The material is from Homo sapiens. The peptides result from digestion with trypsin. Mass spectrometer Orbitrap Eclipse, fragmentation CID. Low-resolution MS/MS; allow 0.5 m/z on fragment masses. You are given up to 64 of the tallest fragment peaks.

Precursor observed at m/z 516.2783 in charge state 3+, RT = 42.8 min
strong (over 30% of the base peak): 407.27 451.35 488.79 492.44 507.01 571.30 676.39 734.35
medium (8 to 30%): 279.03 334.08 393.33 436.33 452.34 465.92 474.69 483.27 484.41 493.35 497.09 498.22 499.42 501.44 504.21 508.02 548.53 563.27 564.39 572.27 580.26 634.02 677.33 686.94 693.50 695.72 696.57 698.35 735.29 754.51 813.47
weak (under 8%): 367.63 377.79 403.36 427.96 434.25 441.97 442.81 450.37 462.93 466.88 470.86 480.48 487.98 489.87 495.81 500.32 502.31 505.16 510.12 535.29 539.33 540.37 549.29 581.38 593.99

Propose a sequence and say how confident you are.
[+304.2071]-EELHYPLGER
Confidence: secure, 99%
Other contenders: -

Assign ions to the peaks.
y6++ 367.63
b4++ 407.27
b1+ 434.25
y7++ 436.33
b5++ 488.79
a2+ 535.29
b2+ 563.27
y5+ 571.30
y5+ iso1 572.27
b7++ 593.99
b3+ 676.39
b3+ iso1 677.33
b9++ 686.94
y6+ 734.35
y6+ iso1 735.29
b4+ 813.47

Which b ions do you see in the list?
b1, b2, b3, b4, b5, b7 and b9.